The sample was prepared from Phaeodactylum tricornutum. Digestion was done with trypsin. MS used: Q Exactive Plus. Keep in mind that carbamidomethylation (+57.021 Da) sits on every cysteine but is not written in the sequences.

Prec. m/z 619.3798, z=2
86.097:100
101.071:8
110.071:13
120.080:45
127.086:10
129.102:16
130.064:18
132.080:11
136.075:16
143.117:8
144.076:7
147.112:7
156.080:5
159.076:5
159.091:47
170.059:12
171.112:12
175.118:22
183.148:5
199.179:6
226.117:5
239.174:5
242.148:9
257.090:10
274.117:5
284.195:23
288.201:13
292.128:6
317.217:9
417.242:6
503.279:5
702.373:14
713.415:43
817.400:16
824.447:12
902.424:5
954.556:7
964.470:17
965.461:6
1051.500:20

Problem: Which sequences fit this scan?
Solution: IGLLQPLADGLK (99%)

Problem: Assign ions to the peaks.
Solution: {"y1+": 147.11, "y3+": 317.22, "y5+": 503.28, "y7+": 713.42, "y9+": 954.56, "b2+": 171.11, "b3+": 284.20, "y1-H2O+": 129.10, "y8-NH3+": 824.45, "a2+": 143.12, "imm. L/I": 86.10, "imm. Q": 101.07}

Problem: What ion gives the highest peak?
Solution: For m/z 86.097, the assignment is imm. L/I: the immonium ion of leucine or isoleucine.